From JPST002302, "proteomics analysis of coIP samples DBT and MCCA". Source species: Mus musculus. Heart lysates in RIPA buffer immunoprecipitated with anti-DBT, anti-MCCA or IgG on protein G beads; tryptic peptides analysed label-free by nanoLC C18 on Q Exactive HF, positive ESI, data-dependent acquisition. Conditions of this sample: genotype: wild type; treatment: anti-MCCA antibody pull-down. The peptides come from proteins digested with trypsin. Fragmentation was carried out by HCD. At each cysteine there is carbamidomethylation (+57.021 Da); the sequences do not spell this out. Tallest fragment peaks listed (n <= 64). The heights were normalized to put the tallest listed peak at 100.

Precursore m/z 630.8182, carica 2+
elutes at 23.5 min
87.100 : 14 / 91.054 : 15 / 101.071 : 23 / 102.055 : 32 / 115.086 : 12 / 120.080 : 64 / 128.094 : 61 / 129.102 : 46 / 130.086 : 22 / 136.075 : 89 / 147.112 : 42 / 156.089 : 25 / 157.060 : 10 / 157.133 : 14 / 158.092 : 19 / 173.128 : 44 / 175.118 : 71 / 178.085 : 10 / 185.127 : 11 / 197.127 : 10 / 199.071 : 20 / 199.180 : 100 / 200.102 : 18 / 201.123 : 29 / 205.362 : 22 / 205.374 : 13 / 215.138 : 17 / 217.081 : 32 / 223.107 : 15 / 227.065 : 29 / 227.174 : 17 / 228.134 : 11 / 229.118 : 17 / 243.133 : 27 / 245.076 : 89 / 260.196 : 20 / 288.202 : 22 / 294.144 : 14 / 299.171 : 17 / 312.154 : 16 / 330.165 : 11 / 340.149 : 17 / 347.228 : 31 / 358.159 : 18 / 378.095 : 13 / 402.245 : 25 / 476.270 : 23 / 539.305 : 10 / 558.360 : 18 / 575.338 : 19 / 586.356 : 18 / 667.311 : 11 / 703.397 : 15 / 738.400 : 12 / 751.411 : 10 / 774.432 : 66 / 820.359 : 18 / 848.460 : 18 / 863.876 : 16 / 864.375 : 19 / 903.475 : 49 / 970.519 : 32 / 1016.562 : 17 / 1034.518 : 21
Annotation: 147.112 y1 | 260.196 y2 | 347.228 y3 | 476.270 y4 | 575.338 y5 | 703.397 y6 | 774.432 y7 | 903.475 y8 | 1016.562 y9 | 245.076 b2 | 358.159 b3 | 129.102 y1-H2O | 130.086 y1-NH3 | 227.065 b2-H2O | 340.149 b3-H2O | 102.055 a1 | 217.081 a2 | 330.165 a3 | 299.171 internal AQV | 101.071 Q immonium
Interpretation: [Acetyl]-SDLEAQVESLK
Confidence: moderate
Precursor neutral mass: 1259.622 Da